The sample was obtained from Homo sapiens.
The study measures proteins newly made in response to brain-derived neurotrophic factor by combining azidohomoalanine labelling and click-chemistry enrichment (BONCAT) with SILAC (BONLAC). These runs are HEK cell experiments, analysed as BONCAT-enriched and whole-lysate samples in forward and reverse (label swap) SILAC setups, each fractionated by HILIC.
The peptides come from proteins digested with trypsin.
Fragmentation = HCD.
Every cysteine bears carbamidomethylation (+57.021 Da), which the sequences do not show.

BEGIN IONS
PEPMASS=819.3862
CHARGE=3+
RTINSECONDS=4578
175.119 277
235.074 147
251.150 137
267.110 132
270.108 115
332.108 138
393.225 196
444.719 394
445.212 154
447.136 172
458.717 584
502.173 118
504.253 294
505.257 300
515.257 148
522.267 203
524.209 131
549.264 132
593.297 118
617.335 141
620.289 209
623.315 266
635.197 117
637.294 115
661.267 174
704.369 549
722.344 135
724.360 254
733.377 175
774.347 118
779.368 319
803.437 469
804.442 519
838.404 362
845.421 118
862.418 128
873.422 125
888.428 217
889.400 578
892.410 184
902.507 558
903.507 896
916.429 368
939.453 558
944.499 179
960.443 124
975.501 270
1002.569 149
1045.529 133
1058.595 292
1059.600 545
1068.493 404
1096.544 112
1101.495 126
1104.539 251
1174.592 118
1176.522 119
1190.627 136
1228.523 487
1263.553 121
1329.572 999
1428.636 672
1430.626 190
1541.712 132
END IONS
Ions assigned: 175.119 [y1+], 623.315 [y5+], 724.360 [y6+], 838.404 [y7+], 939.453 [y8+], 1068.493 [y9+], 1228.523 [y10+], 1329.572 [y11+], 1428.636 [y12+], 1541.712 [y13+], 1101.495 [y19++], 549.264 [y4-NH3+]
Match: [+42.0106]-VLHEAEGHIVTCETNTGEVYR
Conf.: confident
Chemical formula: C104H162N30O37S
Taxon: Homo sapiens